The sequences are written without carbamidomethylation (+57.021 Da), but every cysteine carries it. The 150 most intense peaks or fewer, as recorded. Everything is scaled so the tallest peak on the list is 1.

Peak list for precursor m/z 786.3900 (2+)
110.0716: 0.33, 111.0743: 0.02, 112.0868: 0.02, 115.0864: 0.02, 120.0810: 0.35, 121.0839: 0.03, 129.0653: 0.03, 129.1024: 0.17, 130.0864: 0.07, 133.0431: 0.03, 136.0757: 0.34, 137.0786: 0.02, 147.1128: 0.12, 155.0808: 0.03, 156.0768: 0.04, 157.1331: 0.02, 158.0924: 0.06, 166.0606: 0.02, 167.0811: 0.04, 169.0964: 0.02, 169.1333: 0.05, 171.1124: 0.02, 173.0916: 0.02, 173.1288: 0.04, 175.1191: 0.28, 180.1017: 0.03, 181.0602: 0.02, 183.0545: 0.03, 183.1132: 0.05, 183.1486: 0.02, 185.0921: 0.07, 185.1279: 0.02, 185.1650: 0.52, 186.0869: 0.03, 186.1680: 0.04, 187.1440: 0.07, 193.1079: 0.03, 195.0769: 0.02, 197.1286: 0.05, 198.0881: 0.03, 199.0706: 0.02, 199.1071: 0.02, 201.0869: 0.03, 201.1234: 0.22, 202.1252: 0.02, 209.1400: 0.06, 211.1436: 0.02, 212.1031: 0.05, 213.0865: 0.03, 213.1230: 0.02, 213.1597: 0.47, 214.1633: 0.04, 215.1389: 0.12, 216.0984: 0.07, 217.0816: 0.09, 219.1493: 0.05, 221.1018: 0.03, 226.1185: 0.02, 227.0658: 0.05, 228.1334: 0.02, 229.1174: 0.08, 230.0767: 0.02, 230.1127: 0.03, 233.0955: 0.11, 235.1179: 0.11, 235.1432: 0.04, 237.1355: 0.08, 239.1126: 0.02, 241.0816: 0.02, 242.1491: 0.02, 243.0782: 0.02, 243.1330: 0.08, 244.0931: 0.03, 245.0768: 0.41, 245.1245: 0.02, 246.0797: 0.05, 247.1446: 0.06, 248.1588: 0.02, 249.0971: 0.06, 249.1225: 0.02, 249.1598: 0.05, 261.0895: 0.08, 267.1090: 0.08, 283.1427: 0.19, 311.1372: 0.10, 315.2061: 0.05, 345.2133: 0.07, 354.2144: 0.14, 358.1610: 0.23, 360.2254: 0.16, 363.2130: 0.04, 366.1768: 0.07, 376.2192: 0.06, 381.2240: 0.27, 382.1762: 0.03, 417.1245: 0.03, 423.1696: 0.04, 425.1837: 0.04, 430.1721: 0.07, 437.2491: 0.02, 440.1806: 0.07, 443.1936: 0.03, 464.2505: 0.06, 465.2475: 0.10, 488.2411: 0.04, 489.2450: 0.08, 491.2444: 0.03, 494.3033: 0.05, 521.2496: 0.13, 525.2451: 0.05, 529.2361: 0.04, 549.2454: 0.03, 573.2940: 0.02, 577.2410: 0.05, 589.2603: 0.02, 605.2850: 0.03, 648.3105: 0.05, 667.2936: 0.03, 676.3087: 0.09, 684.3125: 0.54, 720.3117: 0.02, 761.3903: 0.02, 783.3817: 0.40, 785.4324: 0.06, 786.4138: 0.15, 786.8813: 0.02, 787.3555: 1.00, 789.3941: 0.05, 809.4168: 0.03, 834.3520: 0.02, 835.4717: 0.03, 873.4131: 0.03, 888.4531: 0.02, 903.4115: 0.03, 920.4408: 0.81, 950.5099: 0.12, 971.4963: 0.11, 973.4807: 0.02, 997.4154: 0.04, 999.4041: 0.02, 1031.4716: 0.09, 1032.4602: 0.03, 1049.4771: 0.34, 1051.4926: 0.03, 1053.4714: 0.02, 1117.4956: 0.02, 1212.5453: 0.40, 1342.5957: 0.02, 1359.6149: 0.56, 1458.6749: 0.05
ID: IVFYEHVYCVSR (0.99)
PTMs: only the fixed ones | Calculated mass: 1570.7602 Da | Intensity explained: 52% | Backbone bonds with an ion: 9 of 11 | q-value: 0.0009 | Observed mass: 1570.765 Da
Assigned peaks: 110.0716 (imm. H); 111.0743 (imm. H M+1); 112.0868 (imm. R-17); 120.0810 (imm. F); 121.0839 (imm. F M+1); 133.0431 (imm. C(cam)); 136.0757 (imm. Y); 137.0786 (imm. Y M+1); 158.0924 (y1-17); 175.1191 (y1); 185.1650 (a2); 186.1680 (a2 M+1); 209.1400 (internal HV-28); 213.1597 (b2); 214.1633 (b2 M+1); 219.1493 (internal VF-28); 237.1355 (internal HV); 239.1126 (internal EH-28); 245.1245 (y2-17); 247.1446 (internal VF); 249.0971 (internal EH-18); 267.1090 (internal EH); 283.1427 (internal FY-28); 311.1372 (internal FY); 360.2254 (b3); 366.1768 (internal EHV); 423.1696 (internal VYC); 430.1721 (internal YEH); 440.1806 (internal FYE); 521.2496 (y4); 525.2451 (y8^2); 577.2410 (internal FYEH); 684.3125 (y5); 783.3817 (y6); 789.3941 (b6); 888.4531 (b7); 903.4115 (y7-17); 920.4408 (y7); 1031.4716 (y8-18); 1032.4602 (y8-17); 1049.4771 (y8); 1212.5453 (y9); 1342.5957 (y10-17); 1359.6149 (y10); 1458.6749 (y11)

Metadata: The study's record names Spodoptera frugiperda and Trichoplusia ni. Digest: trypsin. Note that fragments of known charge are reported as if singly charged.